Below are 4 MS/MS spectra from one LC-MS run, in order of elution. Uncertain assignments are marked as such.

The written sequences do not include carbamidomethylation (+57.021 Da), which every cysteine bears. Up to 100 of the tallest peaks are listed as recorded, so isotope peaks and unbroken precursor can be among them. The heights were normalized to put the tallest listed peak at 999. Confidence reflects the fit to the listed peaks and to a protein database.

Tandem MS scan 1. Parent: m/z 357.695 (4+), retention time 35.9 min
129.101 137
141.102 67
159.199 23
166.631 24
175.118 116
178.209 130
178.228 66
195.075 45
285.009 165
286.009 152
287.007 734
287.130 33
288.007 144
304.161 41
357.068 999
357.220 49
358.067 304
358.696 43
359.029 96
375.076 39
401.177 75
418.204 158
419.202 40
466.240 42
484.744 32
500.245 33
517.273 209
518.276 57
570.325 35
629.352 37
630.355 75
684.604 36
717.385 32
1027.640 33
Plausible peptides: {"NPKTDK[+114.0429]LVNER": "tentative", "NPK[+114.0429]TDKLVNER": "tentative"}
The site of the modification is ambiguous.
Neutral mass: 1426.751 Da
Peak annotations under the best match: 175.118 -> y1 | 195.075 -> b2-NH3 | 287.130 -> y2-NH3 | 304.161 -> y2 | 401.177 -> y3-NH3 | 418.204 -> y3 | 500.245 -> y4-NH3 | 517.273 -> y4 | 518.276 -> y4 isotope | 570.325 -> internal-DK[+114.0429]LV | 630.355 -> y5

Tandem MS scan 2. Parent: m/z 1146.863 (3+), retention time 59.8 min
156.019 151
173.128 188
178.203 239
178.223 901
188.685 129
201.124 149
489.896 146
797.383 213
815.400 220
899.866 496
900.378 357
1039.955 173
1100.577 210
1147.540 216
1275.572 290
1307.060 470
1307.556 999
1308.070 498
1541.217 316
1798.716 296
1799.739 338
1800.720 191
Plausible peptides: {"TVGTPIASVPGSTNTGTVPGSEKDSDSM[+15.9949]ETEEK[+114.0429]": "doubtful", "TVGTPIASVPGSTNTGTVPGSEK[+114.0429]DSDSM[+15.9949]ETEEK": "doubtful"}
The site of the modification is ambiguous.
Neutral mass: 3437.567 Da
Peak annotations under the best match: 173.128 -> a2 | 201.124 -> b2 | 899.866 -> y15^2+ | 1307.060 -> y24^2+ | 1307.556 -> y24^2+ isotope | 1798.716 -> y15

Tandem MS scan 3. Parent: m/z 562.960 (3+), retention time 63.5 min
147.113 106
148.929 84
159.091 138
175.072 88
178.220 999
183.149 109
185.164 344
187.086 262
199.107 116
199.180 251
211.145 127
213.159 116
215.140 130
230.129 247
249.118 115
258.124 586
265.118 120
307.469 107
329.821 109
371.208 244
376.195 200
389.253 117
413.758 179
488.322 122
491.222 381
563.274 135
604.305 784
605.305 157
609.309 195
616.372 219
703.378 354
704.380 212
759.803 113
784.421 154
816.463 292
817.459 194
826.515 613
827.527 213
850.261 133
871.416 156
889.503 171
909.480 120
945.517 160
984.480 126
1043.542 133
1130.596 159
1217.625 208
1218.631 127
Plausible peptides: {"TPSDVK[+114.0429]ELVLDNSR": "confident"}
Chemical formula: C70H119N21O27
Neutral mass: 1685.858 Da
Peak annotations: 199.107 -> b2 | 376.195 -> y3 | 491.222 -> y4 | 604.305 -> y5 | 605.305 -> y5 isotope | 703.378 -> y6 | 704.380 -> y6 isotope | 784.421 -> y13-H2O^2+ | 816.463 -> y7 | 817.459 -> y7 isotope | 871.416 -> b7 | 945.517 -> y8

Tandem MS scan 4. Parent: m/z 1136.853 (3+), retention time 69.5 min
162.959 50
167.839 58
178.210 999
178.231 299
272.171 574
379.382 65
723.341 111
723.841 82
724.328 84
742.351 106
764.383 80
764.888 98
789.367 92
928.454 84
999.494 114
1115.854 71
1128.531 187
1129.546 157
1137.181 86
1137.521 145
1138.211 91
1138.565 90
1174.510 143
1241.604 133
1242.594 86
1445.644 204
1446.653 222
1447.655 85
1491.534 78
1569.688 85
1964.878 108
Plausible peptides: {"AYHEQLSVAEITNACFEPANQM[+15.9949]VK[+114.0429]CDPR": "fairly confident"}
Chemical formula: C143H222N42O49S3
Neutral mass: 3407.537 Da
Peak annotations: 272.171 -> y2 | 723.341 -> y11^2+ | 723.841 -> y11^2+ isotope | 724.328 -> b6-H2O | 742.351 -> b6 | 764.383 -> b14^2+ | 764.888 -> b14^2+ isotope | 789.367 -> y5 | 928.454 -> b8 | 999.494 -> b9 | 1128.531 -> b10 | 1241.604 -> b11 | 1445.644 -> y11 | 1446.653 -> y11 isotope | 1447.655 -> y11 2nd isotope

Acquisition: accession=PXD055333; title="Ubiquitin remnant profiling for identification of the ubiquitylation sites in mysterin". The sample was obtained from Homo sapiens. Sample details: strain: HEK293T; material: cells; genotype: mysterin RING finger and ATPase mutant (H4014N/K2426A/K2775A) overexpression; extract: K-ε-GG ubiquitin remnant peptide enrichment. The digesting enzyme was trypsin. These are HCD spectra acquired on Orbitrap Fusion Lumos.